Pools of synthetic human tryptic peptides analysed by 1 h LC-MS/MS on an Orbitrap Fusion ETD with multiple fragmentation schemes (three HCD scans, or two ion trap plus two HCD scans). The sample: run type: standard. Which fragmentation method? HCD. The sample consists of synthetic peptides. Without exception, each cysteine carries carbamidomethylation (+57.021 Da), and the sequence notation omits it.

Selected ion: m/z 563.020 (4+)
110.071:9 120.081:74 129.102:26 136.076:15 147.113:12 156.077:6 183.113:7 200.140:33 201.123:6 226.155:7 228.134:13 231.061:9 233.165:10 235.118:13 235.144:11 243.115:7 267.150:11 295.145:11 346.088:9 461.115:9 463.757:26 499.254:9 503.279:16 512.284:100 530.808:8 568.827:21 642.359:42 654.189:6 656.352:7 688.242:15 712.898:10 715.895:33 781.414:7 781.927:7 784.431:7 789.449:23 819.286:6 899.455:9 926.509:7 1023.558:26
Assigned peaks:
y1: 147.11
y7: 789.45
y8: 926.51
y8++: 463.76
y9: 1023.56
y9++: 512.28
y10++: 568.83
y11++: 642.36
y12++: 715.90
y13++: 781.41
b2: 228.13
b6: 688.24
b7: 819.29
y1-H2O: 129.10
y2-NH3: 201.12
y9-H2O++: 503.28
a2: 200.14
int DD: 231.06
int PH: 235.12
int FF-CO: 267.15
int FF: 295.15
int DDD: 346.09
int DDDD: 461.12
imm H: 110.07
imm F: 120.08
Peptide candidates:
#1 NLDDDDMFFLPHSVKEQAK | 0.99
Mods: none
Chemical formula: C99H149N25O33S
Theoretical neutral mass: 2248.0470 Da
Share of listed intensity explained: 82%
Bond coverage: 9 of 18
Neutral mass: 2248.051 Da
Order not shown by the fragments: N1-L2, S13-A18